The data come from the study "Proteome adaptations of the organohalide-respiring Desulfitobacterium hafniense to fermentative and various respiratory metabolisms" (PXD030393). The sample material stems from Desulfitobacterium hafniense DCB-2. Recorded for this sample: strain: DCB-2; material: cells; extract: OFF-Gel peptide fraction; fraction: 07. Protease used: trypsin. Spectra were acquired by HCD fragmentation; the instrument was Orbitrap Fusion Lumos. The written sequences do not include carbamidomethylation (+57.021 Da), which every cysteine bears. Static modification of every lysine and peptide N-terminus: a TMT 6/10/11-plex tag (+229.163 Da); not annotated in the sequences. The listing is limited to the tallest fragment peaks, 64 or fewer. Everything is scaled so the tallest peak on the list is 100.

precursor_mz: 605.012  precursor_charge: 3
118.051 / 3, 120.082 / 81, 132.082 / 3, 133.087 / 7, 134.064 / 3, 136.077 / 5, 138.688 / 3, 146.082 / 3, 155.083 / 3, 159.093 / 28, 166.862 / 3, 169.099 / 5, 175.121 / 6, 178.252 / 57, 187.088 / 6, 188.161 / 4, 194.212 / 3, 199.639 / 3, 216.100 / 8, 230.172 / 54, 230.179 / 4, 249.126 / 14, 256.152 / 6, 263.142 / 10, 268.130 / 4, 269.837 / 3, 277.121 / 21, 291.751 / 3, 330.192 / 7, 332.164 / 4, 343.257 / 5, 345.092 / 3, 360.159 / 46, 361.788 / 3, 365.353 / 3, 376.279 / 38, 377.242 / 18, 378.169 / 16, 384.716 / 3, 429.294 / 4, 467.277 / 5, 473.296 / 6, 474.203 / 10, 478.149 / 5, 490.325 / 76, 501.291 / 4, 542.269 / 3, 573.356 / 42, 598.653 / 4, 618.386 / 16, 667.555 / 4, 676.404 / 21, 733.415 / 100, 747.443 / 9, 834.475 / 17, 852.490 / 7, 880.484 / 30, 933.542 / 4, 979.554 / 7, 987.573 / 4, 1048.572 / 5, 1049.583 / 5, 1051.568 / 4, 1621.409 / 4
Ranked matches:
1. FLQDFVSAWNK [99%]
Formula: C81[13C]8H131N17[15N]2O21 | Taxon: Desulfitobacterium hafniense
Labelled peaks:
118.051 / 3 [n/a], 120.082 / 81 [imm. F], 132.082 / 3 [n/a], 133.087 / 7 [n/a], 134.064 / 3 [n/a], 136.077 / 5 [n/a], 138.688 / 3 [n/a], 146.082 / 3 [n/a], 155.083 / 3 [n/a], 159.093 / 28 [imm. W], 166.862 / 3 [n/a], 169.099 / 5 [n/a], 175.121 / 6 [n/a], 178.252 / 57 [n/a], 187.088 / 6 [n/a], 188.161 / 4 [n/a], 194.212 / 3 [n/a], 199.639 / 3 [n/a], 216.100 / 8 [n/a], 230.172 / 54 [intact tag], 230.179 / 4 [n/a], 249.126 / 14 [n/a], 256.152 / 6 [n/a], 263.142 / 10 [n/a], 268.130 / 4 [n/a], 269.837 / 3 [n/a], 277.121 / 21 [n/a], 291.751 / 3 [n/a], 330.192 / 7 [y3-17^2], 332.164 / 4 [n/a], 343.257 / 5 [n/a], 345.092 / 3 [n/a], 360.159 / 46 [n/a], 361.788 / 3 [n/a], 365.353 / 3 [n/a], 376.279 / 38 [y1], 377.242 / 18 [b1], 378.169 / 16 [n/a], 384.716 / 3 [n/a], 429.294 / 4 [n/a], 467.277 / 5 [y6^2], 473.296 / 6 [y2-17], 474.203 / 10 [n/a], 478.149 / 5 [n/a], 490.325 / 76 [b2], 501.291 / 4 [n/a], 542.269 / 3 [n/a], 573.356 / 42 [n/a], 598.653 / 4 [n/a], 618.386 / 16 [b3], 667.555 / 4 [n/a], 676.404 / 21 [y3], 733.415 / 100 [b4], 747.443 / 9 [y4], 834.475 / 17 [y5], 852.490 / 7 [a5], 880.484 / 30 [b5], 933.542 / 4 [y6], 979.554 / 7 [b6], 987.573 / 4 [n/a], 1048.572 / 5 [b7-18], 1049.583 / 5 [b7-18 M+1], 1051.568 / 4 [n/a], 1621.409 / 4 [n/a]